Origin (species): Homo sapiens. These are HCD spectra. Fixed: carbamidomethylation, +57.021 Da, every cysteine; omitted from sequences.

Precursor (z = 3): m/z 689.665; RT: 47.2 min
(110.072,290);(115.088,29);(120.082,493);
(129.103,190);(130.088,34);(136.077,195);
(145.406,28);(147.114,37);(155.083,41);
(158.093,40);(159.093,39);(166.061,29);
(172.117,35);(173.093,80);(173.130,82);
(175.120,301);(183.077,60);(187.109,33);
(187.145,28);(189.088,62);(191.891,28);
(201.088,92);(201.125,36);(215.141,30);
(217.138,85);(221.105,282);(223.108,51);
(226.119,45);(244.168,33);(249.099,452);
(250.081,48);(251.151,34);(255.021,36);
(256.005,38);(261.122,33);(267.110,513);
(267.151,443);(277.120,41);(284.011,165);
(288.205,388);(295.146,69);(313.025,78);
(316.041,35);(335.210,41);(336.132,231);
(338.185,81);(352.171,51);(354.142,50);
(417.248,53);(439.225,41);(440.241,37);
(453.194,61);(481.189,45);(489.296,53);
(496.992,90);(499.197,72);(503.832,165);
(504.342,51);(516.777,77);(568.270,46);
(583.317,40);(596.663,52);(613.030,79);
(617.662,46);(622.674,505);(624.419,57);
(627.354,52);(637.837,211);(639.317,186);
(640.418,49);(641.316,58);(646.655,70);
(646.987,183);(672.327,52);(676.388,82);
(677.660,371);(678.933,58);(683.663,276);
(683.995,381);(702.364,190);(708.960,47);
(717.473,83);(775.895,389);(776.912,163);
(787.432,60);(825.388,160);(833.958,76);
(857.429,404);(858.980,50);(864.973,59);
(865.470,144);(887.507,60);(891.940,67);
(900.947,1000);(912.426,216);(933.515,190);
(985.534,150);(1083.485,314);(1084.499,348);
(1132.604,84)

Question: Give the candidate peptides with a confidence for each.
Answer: EHSYFELESSGLRDEIR (0.90)

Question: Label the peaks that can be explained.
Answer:
m/z 175.120: y(1)
m/z 288.205: y(2)
m/z 417.248: y(3)
m/z 516.777: y(9)^2
m/z 637.837: y(11)^2
m/z 702.364: y(12)^2
m/z 775.895: y(13)^2
m/z 857.429: y(14)^2
m/z 900.947: y(15)^2
m/z 646.655: y(16)^3
m/z 267.110: b(2)
m/z 354.142: b(3)
m/z 158.093: y(1)-17
m/z 891.940: y(15)-18^2
m/z 249.099: b(2)-18
m/z 336.132: b(3)-18
m/z 499.197: b(4)-18
m/z 683.663: parent-18^3
m/z 683.995: parent-17^3
m/z 277.120: internal FE
m/z 110.072: imm(H)
m/z 120.082: imm(F)
m/z 136.077: imm(Y)